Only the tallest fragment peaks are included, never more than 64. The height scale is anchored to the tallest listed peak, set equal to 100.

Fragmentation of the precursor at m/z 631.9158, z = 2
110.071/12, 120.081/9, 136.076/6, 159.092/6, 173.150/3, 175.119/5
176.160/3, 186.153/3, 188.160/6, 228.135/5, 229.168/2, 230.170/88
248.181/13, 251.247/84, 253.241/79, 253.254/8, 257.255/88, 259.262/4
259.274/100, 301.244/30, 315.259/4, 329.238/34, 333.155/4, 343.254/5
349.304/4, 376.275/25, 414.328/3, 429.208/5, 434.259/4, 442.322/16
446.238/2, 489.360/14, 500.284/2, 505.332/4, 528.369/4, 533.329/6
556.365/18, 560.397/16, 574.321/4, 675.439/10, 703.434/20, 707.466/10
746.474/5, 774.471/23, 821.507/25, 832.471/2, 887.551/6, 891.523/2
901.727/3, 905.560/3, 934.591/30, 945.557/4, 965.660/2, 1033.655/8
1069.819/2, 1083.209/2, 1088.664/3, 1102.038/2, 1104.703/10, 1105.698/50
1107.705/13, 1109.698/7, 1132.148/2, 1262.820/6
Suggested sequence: [TMT6plex]-VINFALK[TMT6plex]
Probability: 99%
Chemical formula: C55[13C]8H105N11[15N]2O13
Cleavages seen: 6 of 6
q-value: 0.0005
Source protein: Phosphomannomutase (MGAL_10B014054, A0A8B6DHY4)
Position in protein: 106-112
Species: Mytilus galloprovincialis
Observed mass: 1261.817 Da
Order not fixed by the main ion series: none
What each peak is:
y1 +K[TMT6plex]: 376.275
y2 +L: 489.360
y3 +A: 560.397
y4 +F: 707.466
y5 +N: 821.507
y6 +I: 934.591
b1 +[TMT6plex]-V: 329.238
b2 +I: 442.322
b3 +N: 556.365
b4 +F: 703.434
b5 +A: 774.471
b6 +L: 887.551
a1: 301.244
a2: 414.328
a3: 528.369
a4: 675.439
a5: 746.474
precursor: 1262.820
internal-NFA: 333.155
internal-INFA: 446.238
imm(F): 120.081
cleaved tag: 230.170

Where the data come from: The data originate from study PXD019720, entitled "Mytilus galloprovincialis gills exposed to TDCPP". Origin (species): Mytilus galloprovincialis. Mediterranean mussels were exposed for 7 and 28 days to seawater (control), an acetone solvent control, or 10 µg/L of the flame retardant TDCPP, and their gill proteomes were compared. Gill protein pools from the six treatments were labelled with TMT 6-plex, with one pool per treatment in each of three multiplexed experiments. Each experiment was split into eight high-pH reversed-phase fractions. Gill proteins extracted in urea/thiourea/CHAPS, pooled (4 gills), acetone-precipitated, reduced, alkylated, trypsin-digested, TMT6plex-labelled, high-pH reversed-phase fractionated (8 fractions); nanoLC-MS/MS on an LTQ Orbitrap Elite. Sample details: run type: fraction series; material: gills; mixed conditions: control, solvent control (acetone) and TDCPP 10 µg/L at 7 and 28 days; extract: high pH reversed-phase peptide fraction; fraction: fraction 8. Digestion: trypsin. The mass spectrometer used for acquisition was LTQ Orbitrap Elite.